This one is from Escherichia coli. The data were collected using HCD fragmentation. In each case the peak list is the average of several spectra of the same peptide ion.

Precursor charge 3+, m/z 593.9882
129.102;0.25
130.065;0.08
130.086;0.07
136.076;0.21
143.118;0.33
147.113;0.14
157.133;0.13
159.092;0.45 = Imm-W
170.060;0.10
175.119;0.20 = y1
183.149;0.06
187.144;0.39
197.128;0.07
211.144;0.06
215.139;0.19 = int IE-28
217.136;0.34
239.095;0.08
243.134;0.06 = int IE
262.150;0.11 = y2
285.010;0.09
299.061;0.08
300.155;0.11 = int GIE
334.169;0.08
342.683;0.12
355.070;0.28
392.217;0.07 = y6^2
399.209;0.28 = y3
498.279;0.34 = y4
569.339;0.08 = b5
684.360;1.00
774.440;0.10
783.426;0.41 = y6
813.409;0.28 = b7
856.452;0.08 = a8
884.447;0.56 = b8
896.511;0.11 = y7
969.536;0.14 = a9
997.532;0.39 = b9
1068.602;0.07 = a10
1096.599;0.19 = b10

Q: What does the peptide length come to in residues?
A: 15 residues.

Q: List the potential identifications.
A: RLGIEDEALVWVHSR 99%

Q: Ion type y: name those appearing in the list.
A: y1, y2, y3, y4, y6 and y7.

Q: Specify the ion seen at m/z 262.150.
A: mz=262.150; ion=y2; description=the last 2 residues (SR), charge 1+

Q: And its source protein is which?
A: Formate dehydrogenase H (fdhF, P07658), residues 617 to 631.